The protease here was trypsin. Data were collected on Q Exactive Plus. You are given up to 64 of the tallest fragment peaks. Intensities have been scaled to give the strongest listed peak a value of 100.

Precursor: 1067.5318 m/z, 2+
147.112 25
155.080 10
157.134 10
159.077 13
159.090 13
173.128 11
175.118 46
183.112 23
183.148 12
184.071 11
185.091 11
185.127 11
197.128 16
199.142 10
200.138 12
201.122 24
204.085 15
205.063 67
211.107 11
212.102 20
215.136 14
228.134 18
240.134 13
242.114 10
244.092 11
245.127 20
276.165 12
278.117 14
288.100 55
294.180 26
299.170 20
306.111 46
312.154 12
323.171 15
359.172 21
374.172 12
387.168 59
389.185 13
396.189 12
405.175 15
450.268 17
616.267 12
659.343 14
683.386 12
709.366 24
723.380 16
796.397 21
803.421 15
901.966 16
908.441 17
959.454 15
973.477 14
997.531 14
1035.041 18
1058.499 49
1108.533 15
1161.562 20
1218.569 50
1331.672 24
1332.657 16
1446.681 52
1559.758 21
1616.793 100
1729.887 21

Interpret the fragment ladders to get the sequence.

A precursor at m/z 1067.5318 with charge 2+ means a neutral mass of 2133.049 Da.

Take water plus a proton (19.018) as the start and read the y series from the C-terminus:
y1 147.112: +128.094 = K
y2 294.180: +147.068 = F
y? 450.268: +156.088 = a mass that would fit R, or G + V
y? 709.366: +259.098 = a mass that would fit C(+57.02) + V, or M + Q
y? 796.397: +87.031 = S
y? 959.454: +163.057 = Y
y? 1161.562: +202.108 = perhaps T + T
y? 1218.569: +57.007 = G
y? 1331.672: +113.103 = L/I
y? 1446.681: +115.009 = D
y? 1559.758: +113.077 = L/I
y? 1616.793: +57.035 = G
y? 1729.887: +113.094 = L/I
Step from the final y ion to the whole peptide (MH+): 404.17 = a gap that this step does not resolve

b series, N-terminal end first, starting from the mass of a proton (1.007):
b2 205.063: +204.056 = a mass that would fit G + M(+15.99)
b3 306.111: +101.048 = T
b4 405.175: +99.064 = V

These singly charged ions give only part of the sequence: [gap 204.056]TVLGLDLG[gap 202.108]YS[gap 259.098][gap 156.088]FK. Mass does not tell L from I, so L stands for either.

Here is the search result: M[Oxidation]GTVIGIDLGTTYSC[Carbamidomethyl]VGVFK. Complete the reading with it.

M[Oxidation]G accounts for the 204.056 gap (calc. 204.057).
TT accounts for the 202.108 gap (calc. 202.095).
C[Carbamidomethyl]V accounts for the 259.098 gap (calc. 259.099).
GV accounts for the 156.088 gap (calc. 156.090).
Peptide mass: 2133.049 Da (calculated).

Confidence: 99%
Fragment annotation:
147.112: y1
159.077: int(GT)
173.128: int(TV-CO)
183.112: int(TV-H2O)
201.122: int(TV)
205.063: b2
242.114: b3-CH4SO
278.117: a3
288.100: b3-H2O
294.180: y2
306.111: b3
387.168: b4-H2O
405.175: b4
450.268: y4
709.366: y6
796.397: y7
959.454: y8
1161.562: y10
1218.569: y11
1331.672: y12
1446.681: y13
1559.758: y14
1616.793: y15
1729.887: y16